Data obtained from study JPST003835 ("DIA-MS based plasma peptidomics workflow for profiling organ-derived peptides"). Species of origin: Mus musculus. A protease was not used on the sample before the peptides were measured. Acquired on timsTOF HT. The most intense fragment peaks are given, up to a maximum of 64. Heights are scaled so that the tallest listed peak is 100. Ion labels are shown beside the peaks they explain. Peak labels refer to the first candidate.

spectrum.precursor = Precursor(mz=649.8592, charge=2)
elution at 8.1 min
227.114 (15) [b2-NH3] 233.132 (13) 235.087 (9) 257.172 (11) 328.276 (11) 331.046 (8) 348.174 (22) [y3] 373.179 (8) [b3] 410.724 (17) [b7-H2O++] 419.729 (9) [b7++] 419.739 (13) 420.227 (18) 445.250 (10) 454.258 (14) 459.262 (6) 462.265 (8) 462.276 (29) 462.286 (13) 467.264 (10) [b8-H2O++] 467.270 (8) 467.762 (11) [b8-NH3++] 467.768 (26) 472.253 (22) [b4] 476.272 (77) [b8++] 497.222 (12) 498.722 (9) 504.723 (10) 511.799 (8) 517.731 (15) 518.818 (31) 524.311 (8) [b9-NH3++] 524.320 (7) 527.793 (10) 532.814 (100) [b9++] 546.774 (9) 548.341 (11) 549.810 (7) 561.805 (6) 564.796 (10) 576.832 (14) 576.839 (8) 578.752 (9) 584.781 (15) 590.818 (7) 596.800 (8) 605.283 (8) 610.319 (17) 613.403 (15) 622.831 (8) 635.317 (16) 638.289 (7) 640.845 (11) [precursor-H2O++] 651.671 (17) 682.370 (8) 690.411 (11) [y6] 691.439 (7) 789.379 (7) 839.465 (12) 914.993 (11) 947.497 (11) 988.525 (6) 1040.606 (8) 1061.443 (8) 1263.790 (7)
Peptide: SREVHTKIISE (0.99)
Formula: C55H95N17O19
Calculated mass: 1297.6990 Da
Share of listed intensity explained: 36%
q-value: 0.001
Neutral mass: 1297.704 Da
Residues the ladder does not order: S1-E3, T6-K7, S10-E11